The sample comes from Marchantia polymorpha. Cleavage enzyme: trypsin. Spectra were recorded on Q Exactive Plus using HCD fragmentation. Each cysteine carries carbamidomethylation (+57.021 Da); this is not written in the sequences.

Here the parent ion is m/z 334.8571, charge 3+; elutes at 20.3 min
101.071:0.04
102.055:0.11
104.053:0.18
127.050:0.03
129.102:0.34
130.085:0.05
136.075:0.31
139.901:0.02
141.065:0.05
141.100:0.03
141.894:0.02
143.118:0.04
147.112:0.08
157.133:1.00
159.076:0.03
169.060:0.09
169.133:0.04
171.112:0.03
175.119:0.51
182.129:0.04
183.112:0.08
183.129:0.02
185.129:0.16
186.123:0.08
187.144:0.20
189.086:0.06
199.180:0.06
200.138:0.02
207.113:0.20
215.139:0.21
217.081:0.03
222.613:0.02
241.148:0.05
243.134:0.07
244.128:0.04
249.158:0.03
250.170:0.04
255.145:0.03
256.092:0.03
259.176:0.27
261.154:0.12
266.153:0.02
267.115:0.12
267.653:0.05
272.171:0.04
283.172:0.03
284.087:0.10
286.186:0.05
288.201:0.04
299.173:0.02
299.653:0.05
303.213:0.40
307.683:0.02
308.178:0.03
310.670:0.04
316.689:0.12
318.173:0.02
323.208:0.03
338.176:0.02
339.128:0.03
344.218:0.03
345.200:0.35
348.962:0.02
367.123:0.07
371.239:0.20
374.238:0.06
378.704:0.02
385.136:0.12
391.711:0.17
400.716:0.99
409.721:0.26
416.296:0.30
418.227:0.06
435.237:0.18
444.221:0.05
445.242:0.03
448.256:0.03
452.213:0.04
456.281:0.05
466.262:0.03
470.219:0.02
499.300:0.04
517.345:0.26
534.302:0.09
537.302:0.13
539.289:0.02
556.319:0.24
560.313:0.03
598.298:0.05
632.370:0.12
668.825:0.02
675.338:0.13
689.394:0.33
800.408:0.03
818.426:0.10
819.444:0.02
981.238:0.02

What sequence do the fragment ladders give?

Precursor neutral mass is 1001.549 Da (m/z 334.8571, charge state 3+).

y ladder as read from the C-terminus, with water plus a proton (19.018) as the base:
y1 175.119: +156.101 = R
y2 303.213: +128.094 = K
y3 416.296: +113.083 = L/I
y4 517.345: +101.049 = T
y5 632.370: +115.025 = D
y6 689.394: +57.024 = G
Spacing between the final y ion and MH+: 313.16 = a gap, left open

Putting the steps together: [313.16]GDTLKR. This is not a full sequence. Mass does not tell L from I, so L stands for either.

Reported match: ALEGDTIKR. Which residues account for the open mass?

The gap of 313.16 is ALE, calculated 313.164.
Total: 1001.551 Da calculated, 1001.549 Da from the precursor.

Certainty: almost certain
Matched peaks: {"157.133": "a2", "400.716": "y7-H2O++", "175.119": "y1", "303.213": "y2", "345.200": "y6++", "689.394": "y6", "416.296": "y3", "259.176": "y4++", "517.345": "y4", "409.721": "y7++", "215.139": "internal TI", "187.144": "internal TI-CO", "185.129": "b2", "632.370": "y5", "316.689": "y5++", "102.055": "immonium E", "243.134": "internal LE", "189.086": "internal DT-CO", "286.186": "y2-NH3", "250.170": "y4-H2O++", "466.262": "y8++", "308.178": "y5-NH3++", "217.081": "internal DT", "307.683": "y5-H2O++", "200.138": "y3-NH3++"}